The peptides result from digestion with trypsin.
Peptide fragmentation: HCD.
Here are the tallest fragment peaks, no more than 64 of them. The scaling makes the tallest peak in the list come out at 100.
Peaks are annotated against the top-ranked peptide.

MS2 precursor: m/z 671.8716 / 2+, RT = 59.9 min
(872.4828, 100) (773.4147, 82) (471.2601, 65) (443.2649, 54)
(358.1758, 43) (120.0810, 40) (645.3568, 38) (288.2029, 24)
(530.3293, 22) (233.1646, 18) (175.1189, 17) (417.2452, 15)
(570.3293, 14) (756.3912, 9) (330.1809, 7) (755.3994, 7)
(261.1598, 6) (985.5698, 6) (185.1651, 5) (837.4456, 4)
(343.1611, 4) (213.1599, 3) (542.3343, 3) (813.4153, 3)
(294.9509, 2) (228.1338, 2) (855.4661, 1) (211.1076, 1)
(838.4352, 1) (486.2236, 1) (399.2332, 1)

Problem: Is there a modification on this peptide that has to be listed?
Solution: Yes, the peptide is modified: cyclisation to pyroglutamate on the N-terminus.

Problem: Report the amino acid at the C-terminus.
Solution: R, that is, arginine.

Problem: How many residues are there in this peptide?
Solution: Peptide length = 11 residues.

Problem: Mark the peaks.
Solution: {"175.1189": "y1", "288.2029": "y2", "417.2452": "y3", "530.3293": "y4", "645.3568": "y5", "773.4147": "y6", "872.4828": "y7", "985.5698": "y8", "211.1076": "b2", "358.1758": "b3", "471.2601": "b4", "570.3293": "b5", "813.4153": "b7", "399.2332": "y3-H2O", "755.3994": "y6-H2O", "756.3912": "y6-NH3", "330.1809": "a3", "443.2649": "a4", "542.3343": "a5", "185.1651": "IV-CO internal", "213.1599": "IV internal", "228.1338": "VQ internal", "233.1646": "FI-CO internal", "261.1598": "FI internal", "343.1611": "VQD internal", "120.0810": "F immonium"}

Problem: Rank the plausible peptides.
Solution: (-17.03)-QVFIVQDLEIR, almost certain